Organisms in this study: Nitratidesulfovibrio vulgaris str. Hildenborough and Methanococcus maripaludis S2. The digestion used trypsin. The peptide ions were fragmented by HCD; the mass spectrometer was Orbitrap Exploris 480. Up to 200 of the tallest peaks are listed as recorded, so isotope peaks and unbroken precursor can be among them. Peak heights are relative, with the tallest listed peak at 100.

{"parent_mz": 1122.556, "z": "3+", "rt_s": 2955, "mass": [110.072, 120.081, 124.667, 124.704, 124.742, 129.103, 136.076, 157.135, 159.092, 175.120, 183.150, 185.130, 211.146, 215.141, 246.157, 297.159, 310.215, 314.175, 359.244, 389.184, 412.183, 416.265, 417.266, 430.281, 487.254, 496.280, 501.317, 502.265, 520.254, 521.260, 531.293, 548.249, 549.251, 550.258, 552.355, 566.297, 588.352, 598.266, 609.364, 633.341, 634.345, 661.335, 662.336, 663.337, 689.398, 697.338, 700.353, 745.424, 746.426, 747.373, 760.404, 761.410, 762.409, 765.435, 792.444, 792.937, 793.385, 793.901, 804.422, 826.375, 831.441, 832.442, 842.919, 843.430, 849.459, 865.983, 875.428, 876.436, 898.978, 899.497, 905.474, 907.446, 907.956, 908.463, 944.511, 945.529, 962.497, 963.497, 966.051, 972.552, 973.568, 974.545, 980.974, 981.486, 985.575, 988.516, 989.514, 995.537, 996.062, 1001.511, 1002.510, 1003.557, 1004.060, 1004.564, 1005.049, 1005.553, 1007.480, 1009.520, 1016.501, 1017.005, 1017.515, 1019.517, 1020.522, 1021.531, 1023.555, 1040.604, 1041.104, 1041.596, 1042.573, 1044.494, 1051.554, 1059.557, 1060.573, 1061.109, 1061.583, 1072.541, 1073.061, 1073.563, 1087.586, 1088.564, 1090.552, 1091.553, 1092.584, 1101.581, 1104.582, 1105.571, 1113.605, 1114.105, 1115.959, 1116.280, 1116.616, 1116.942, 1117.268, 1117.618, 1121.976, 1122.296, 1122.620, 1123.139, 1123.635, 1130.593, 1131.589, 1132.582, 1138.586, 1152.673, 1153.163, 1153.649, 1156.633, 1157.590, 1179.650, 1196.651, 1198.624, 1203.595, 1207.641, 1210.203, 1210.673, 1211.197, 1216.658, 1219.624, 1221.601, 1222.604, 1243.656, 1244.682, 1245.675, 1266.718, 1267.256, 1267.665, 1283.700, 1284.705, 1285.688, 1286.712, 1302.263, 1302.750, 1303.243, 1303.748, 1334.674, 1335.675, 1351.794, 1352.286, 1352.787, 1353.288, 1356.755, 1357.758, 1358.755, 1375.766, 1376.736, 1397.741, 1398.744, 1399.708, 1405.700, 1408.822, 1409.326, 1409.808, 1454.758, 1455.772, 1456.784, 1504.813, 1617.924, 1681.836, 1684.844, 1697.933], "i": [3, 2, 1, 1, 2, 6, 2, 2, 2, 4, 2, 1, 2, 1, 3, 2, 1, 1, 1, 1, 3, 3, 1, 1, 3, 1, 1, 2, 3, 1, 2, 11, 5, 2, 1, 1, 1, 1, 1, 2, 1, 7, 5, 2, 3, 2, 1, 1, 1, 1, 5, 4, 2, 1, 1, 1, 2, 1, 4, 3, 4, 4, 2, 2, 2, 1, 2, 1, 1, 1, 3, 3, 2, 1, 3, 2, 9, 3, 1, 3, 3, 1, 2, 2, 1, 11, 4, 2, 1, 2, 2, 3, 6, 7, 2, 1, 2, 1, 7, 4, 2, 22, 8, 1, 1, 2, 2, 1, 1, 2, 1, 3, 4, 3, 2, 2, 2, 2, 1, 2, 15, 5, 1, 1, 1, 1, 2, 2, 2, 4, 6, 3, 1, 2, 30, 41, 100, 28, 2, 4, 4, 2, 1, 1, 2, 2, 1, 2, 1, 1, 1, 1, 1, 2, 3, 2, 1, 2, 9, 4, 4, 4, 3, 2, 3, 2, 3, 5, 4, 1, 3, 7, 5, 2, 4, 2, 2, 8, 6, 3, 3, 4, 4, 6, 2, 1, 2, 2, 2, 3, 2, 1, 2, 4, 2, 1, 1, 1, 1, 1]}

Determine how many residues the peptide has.
The peptide is 33 residues long.

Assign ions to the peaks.
175.120 = y(1); 246.157 = y(2); 359.244 = y(3); 430.281 = y(4); 501.317 = y(5); 588.352 = y(6); 689.398 = y(7); 804.422 = y(8); 905.474 = y(9); 962.497 = y(10); 1019.517 = y(11); 1090.552 = y(12); 1221.601 = y(13); 1334.674 = y(14); 1405.700 = y(15); 1681.836 = y(17); 487.254 = b(5); 747.373 = b(7); 875.428 = b(9); 988.516 = b(10); 1399.708 = b(14); 700.353 = b(14)++; 793.385 = b(15)++; 1684.844 = b(16); 842.919 = b(16)++; 907.446 = b(17)++; 980.974 = b(18)++; 1016.501 = b(19)++; 1001.511 = y(11)-H2O; 1072.541 = y(12)-H2O; 1203.595 = y(13)-H2O; 566.297 = b(6)-H2O; 1138.586 = b(12)-H2O; 1007.480 = b(19)-H2O++; 297.159 = int PAQ; 389.184 = int PYGA; 412.183 = int PAQD; 502.265 = int PYGAL; 598.266 = int PAQDW; 697.338 = int PAQDWV; 120.081 = F immonium; 136.076 = Y immonium; 159.092 = W immonium; 876.436 = b(9) isotope; 963.497 = y(10) isotope; 989.514 = b(10) isotope; 1002.510 = y(11)-H2O isotope; 1017.005 = b(19)++ isotope; 1017.515 = b(19)++ 2nd isotope; 1020.522 = y(11) isotope; 1021.531 = y(11) 2nd isotope; 1091.553 = y(12) isotope; 1222.604 = y(13) isotope; 1335.675 = y(14) isotope

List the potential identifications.
KAASEPYGALPAQDWVEFALMAGGTDTSAAIAR - confident

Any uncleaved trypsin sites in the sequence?
1 missed: after K1.

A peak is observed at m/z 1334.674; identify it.
The peak at m/z 1334.674 comes from y(14), that is, the last 14 residues (LMAGGTDTSAAIAR), charge 1+.